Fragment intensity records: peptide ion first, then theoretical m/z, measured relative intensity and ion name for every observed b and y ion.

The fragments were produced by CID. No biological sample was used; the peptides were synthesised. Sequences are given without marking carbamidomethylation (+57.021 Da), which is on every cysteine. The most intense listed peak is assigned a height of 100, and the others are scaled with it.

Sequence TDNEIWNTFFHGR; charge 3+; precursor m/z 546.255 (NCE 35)
175.12[1] "y1"
185.10[1] "y3^2"
217.08[8] "b2"
232.14[1] "y2"
258.64[1] "y4^2"
331.12[1] "b3"
332.17[2] "y5^2"
369.20[2] "y3"
382.70[3] "y6^2"
439.72[8] "y7^2"
460.17[8] "b4"
516.27[6] "y4"
532.76[30] "y8^2"
573.25[6] "b5"
589.30[39] "y9^2"
653.82[18] "y10^2"
663.34[3] "y5"
703.31[7] "b11^2"
710.84[100] "y11^2"
731.82[1] "b12^2"
764.38[1] "y6"
768.35[13] "y12^2"
873.37[1] "b7"
878.43[1] "y7"
974.42[1] "b8"
1064.51[1] "y8"
1121.49[1] "b9"
1177.59[1] "y9"

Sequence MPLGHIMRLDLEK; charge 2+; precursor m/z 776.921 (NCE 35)
229.10[1] "b2"
276.16[5] "y2"
325.18[2] "b6^2"
342.18[8] "b3"
387.23[1] "y6^2"
389.24[23] "y3"
399.21[3] "b4"
504.27[7] "y4"
509.29[3] "y8^2"
525.29[4] "b9^2"
536.26[12] "b5"
577.82[6] "y9^2"
582.80[24] "b10^2"
606.33[23] "y10^2"
617.35[9] "y5"
639.35[25] "b11^2"
649.35[22] "b6"
662.87[23] "y11^2"
703.87[100] "b12^2"
711.40[53] "y12^2"
780.39[1] "b7"
904.49[30] "y7"
936.49[12] "b8"
1017.58[21] "y8"
1049.57[8] "b9"
1154.64[11] "y9"
1164.60[53] "b10"
1211.66[17] "y10"
1277.69[19] "b11"
1324.74[7] "y11"
1406.73[16] "b12"
1421.79[1] "y12"

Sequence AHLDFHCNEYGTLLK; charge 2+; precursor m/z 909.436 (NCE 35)
260.20[1] "y2"
322.19[11] "b3"
373.28[4] "y3"
412.23[1] "y7^2"
437.21[19] "b4"
441.19[1] "b7^2"
469.25[1] "y8^2"
474.33[4] "y4"
498.21[1] "b8^2"
531.35[11] "y5"
549.27[1] "y9^2"
562.73[4] "b9^2"
584.28[23] "b5"
644.26[7] "b10^2"
672.77[8] "b11^2"
691.33[21] "y11^2"
694.41[29] "y6"
721.34[27] "b6"
723.30[44] "b12^2"
748.85[10] "y12^2"
779.84[54] "b13^2"
805.39[100] "y13^2"
823.46[8] "y7"
873.92[29] "y14^2"
881.37[18] "b7"
937.50[16] "y8"
995.42[5] "b8"
1097.53[47] "y9"
1124.46[27] "b9"
1234.59[57] "y10"
1287.52[15] "b10"
1344.54[6] "b11"
1381.66[50] "y11"
1445.59[6] "b12"
1496.68[37] "y12"
1558.67[13] "b13"
1609.77[20] "y13"
1671.76[5] "b14"

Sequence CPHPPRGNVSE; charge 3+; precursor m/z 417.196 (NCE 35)
148.06[27] "y1"
198.08[1] "b3^2"
235.09[17] "y2"
246.60[1] "b4^2"
258.09[5] "b2"
295.13[1] "b5^2"
331.17[1] "y6^2"
334.16[1] "y3"
373.18[1] "b6^2"
379.69[18] "y7^2"
395.15[6] "b3"
401.69[1] "b7^2"
428.22[9] "y8^2"
448.20[1] "y4"
458.71[3] "b8^2"
496.75[4] "y9^2"
508.25[52] "b9^2"
545.28[1] "y10^2"
551.76[100] "b10^2"
661.33[1] "y6"
745.36[1] "b6"
758.38[1] "y7"
802.38[1] "b7"
855.43[1] "y8"
916.42[1] "b8"

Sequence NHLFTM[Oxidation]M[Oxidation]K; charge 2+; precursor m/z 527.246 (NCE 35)
252.11[66] "b2"
294.15[4] "y2"
307.16[1] "b5^2"
345.15[2] "y5^2"
365.19[43] "b3"
441.18[13] "y3"
454.19[7] "b7^2"
470.22[30] "y7^2"
512.26[39] "b4"
542.23[19] "y4"
613.31[4] "b5"
689.30[82] "y5"
760.34[4] "b6"
802.38[100] "y6"
907.38[6] "b7"
939.44[1] "y7"

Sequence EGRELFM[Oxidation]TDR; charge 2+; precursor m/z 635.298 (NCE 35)
187.07[1] "b2"
290.15[2] "y2"
293.15[1] "b5^2"
343.15[5] "y5^2"
343.17[5] "b3"
391.19[5] "y3"
440.21[1] "b7^2"
464.22[1] "y7^2"
472.22[4] "b4"
490.73[1] "b8^2"
542.27[3] "y8^2"
548.24[3] "b9^2"
570.78[100] "y9^2"
585.30[8] "b5"
685.30[9] "y5"
732.37[4] "b6"
798.38[6] "y6"
879.40[4] "b7"
927.42[5] "y7"
980.45[1] "b8"
1083.53[1] "y8"
1095.48[36] "b9"
1140.55[7] "y9"

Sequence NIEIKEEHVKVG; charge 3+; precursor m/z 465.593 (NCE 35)
152.10[1] "y3^2"
175.11[2] "y2"
201.64[6] "y4^2"
228.13[22] "b2"
270.17[6] "y5^2"
299.68[1] "b5^2"
303.20[7] "y3"
334.69[13] "y6^2"
357.18[7] "b3"
364.20[1] "b6^2"
399.21[4] "y7^2"
402.27[9] "y4"
463.26[1] "y8^2"
470.26[1] "b4"
539.33[4] "y5"
546.79[13] "b9^2"
584.32[100] "y10^2"
598.36[1] "b5"
610.84[5] "b10^2"
640.86[10] "y11^2"
660.37[1] "b11^2"
668.37[2] "y6"
727.40[7] "b6"
797.42[3] "y7"
856.44[1] "b7"
925.51[1] "y8"
993.50[1] "b8"
1038.59[1] "y9"
1092.57[1] "b9"
1167.64[1] "y10"

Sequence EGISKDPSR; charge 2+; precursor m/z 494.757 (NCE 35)
175.12[4] "y1"
187.07[3] "b2"
262.15[1] "y2"
300.16[3] "b3"
301.67[3] "y5^2"
315.66[1] "b6^2"
345.18[1] "y6^2"
359.20[100] "y3"
364.18[2] "b7^2"
387.19[17] "b4"
401.72[10] "y7^2"
430.24[7] "y8^2"
474.23[12] "y4"
515.28[1] "b5"
602.33[12] "y5"
630.31[50] "b6"
689.36[12] "y6"
814.39[1] "b8"
859.46[1] "y8"

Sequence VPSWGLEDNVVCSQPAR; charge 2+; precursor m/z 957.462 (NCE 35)
284.16[1] "b3"
343.21[29] "y3"
470.24[5] "b4"
471.27[10] "y4"
527.26[3] "b5"
558.30[32] "y5"
573.27[1] "y10^2"
640.35[9] "b6"
694.34[2] "y12^2"
718.33[100] "y6"
722.85[1] "y13^2"
769.39[18] "b7"
815.89[29] "y14^2"
817.40[94] "y7"
859.40[9] "y15^2"
884.41[34] "b8"
907.93[94] "y16^2"
916.47[23] "y8"
998.46[14] "b9"
1030.51[67] "y9"
1097.53[29] "b10"
1145.54[69] "y10"
1196.59[21] "b11"
1274.58[71] "y11"
1356.63[9] "b12"
1387.66[26] "y12"
1443.66[2] "b13"
1444.68[70] "y13"
1571.72[20] "b14"
1630.76[9] "y14"
1668.77[1] "b15"
1717.80[19] "y15"
1739.81[7] "b16"
1814.85[1] "y16"